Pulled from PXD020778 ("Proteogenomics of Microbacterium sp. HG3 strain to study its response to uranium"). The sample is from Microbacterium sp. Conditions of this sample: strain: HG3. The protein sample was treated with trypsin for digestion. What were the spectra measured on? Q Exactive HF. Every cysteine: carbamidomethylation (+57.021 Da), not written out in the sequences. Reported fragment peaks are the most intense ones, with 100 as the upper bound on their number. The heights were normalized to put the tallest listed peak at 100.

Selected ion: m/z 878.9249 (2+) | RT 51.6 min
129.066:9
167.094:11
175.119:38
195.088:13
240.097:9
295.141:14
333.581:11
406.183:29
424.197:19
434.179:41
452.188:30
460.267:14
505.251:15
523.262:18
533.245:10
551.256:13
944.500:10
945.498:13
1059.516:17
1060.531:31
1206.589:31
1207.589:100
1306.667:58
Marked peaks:
175.119  y1
460.267  y3
944.500  y8
1059.516  y9
1206.589  y10
452.188  b4
551.256  b5
240.097  b2-H2O
434.179  b4-H2O
533.245  b5-H2O
424.197  a4
523.262  a5
Sequences that fit:
* EQGHVFDQEGAVWVR (confidence 90%)
Mods: none
Molecular formula: C78H113N23O24
Matched intensity: 45%
Backbone bonds with an ion: 6 of 14
Residues the ladder does not order: E1-H4, Q8-V12, W13-V14